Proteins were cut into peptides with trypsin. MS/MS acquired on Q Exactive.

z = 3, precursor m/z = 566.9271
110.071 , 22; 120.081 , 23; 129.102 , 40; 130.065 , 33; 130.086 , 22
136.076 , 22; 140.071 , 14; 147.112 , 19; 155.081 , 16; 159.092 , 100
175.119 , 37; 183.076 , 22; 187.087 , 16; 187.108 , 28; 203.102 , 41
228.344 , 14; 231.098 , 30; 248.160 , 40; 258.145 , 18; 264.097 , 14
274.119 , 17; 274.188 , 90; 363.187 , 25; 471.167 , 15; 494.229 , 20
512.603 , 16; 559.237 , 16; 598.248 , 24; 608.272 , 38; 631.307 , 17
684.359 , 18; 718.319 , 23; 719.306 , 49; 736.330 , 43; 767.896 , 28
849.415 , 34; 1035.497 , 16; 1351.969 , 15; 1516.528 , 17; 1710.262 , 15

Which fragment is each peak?
m/z 147.112: y1
m/z 248.160: y2
m/z 363.187: y3
m/z 494.229: y4
m/z 608.272: y5
m/z 736.330: y6
m/z 849.415: y7
m/z 1035.497: y8
m/z 231.098: b2
m/z 129.102: y1-H2O
m/z 130.086: y1-NH3
m/z 718.319: y6-H2O
m/z 719.306: y6-NH3
m/z 559.237: b6-H2O
m/z 203.102: a2
m/z 274.119: internal-SW
m/z 159.092: imm(W)

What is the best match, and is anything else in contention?
TESSTASWIQNMDTK
Confidence in the match: high
Other contenders: none

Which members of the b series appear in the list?
b2.

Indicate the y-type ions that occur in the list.
y1, y2, y3, y4, y5, y6, y7 and y8.

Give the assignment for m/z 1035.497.
At m/z 1035.497 the ion is y8, which denotes the last 8 residues (WIQNMDTK), charge 1+.